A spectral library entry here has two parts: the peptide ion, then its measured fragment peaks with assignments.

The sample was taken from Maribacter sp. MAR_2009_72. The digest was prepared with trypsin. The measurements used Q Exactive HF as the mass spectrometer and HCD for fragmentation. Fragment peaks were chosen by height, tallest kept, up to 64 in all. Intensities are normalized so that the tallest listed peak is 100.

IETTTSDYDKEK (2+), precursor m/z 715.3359
BEGIN PEAKS
> 110.0715/17
> 129.1019/24 "y1-H2O"
> 130.0858/14 "y1-NH3"
> 147.1129/18 "y1"
> 175.1073/13 "internal TT-CO"
> 185.0911/19 "internal TT-H2O"
> 203.1011/20 "internal TT"
> 208.5632/6
> 213.3797/17
> 215.1385/93 "a2"
> 231.0970/10 "internal ET"
> 243.1333/100 "b2"
> 244.1648/10
> 276.1527/7 "y2"
> 304.1102/8
> 313.1874/10
> 331.1968/39
> 344.1819/11 "b3"
> 404.2508/17 "y3"
> 427.2129/12 "b4-H2O"
> 456.2420/9
> 493.2283/9 "y8 2+"
> 543.7541/10 "y9 2+"
> 576.2632/16
> 594.2717/45 "y10 2+"
> 640.7761/8
> 649.7882/9 "y11-H2O 2+"
> 658.7922/10 "y11 2+"
> 682.3394/24 "y5"
> 686.7919/7
> 697.3368/20
> 697.8290/11
> 706.3351/20 "parent-H2O 2+"
> 797.3608/11 "y6"
> 849.3683/24
> 884.3942/47 "y7"
> 962.4489/12
> 985.4432/55 "y8"
> 1086.4901/34 "y9"
> 1099.5096/34
> 1187.5408/78 "y10"
> 1386.8569/9
END PEAKS
Probability: 99%